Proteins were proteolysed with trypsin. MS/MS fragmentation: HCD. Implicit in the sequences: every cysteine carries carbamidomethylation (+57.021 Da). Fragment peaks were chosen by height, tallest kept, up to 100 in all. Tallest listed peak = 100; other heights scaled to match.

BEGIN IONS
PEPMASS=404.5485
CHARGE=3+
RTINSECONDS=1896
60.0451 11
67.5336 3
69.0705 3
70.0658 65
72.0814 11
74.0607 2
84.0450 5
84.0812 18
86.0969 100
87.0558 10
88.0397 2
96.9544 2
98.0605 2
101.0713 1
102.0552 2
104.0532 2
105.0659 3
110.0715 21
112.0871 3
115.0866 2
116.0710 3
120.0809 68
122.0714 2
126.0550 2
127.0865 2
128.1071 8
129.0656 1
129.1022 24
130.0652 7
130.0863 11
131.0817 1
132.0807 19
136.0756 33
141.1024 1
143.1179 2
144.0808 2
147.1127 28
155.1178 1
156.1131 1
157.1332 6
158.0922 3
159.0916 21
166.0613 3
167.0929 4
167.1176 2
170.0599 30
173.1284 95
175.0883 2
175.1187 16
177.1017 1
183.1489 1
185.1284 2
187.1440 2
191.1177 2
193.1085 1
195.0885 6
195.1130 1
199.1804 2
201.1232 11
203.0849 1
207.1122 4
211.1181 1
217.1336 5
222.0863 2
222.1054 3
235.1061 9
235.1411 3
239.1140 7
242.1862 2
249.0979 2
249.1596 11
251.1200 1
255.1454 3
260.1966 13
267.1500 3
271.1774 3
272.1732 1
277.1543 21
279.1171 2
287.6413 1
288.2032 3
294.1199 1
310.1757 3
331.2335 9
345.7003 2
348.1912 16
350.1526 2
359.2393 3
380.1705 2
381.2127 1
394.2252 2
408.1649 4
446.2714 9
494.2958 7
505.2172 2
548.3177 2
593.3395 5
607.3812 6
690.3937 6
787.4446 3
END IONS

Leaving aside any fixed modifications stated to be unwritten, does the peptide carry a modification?
No, none.

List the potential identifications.
WTHPPFSAIR
Posterior probability: 0.99
Other contenders: -

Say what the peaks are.
immonium S (60.05), immonium P (70.07), immonium T (74.06), immonium L/I (86.10), immonium H (110.07), immonium R-NH3 (112.09), immonium F (120.08), y1-NH3 (158.09), immonium W (159.09), y1 (175.12), y2-NH3 (271.18), y2 (288.20), y6 2+ (345.70), y3 (359.24), y7 2+ (394.23), y4 (446.27), y5 (593.34), y6 (690.39), y7 (787.44)

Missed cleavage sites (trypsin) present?
The peptide contains none.

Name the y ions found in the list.
y1, y2, y3, y4, y5, y6 and y7.

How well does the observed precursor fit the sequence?
Expected m/z 404.5489; deviation -0.9 ppm.

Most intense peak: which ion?
The annotation at m/z 86.0969 is immonium L/I, which stands for the immonium ion of leucine or isoleucine.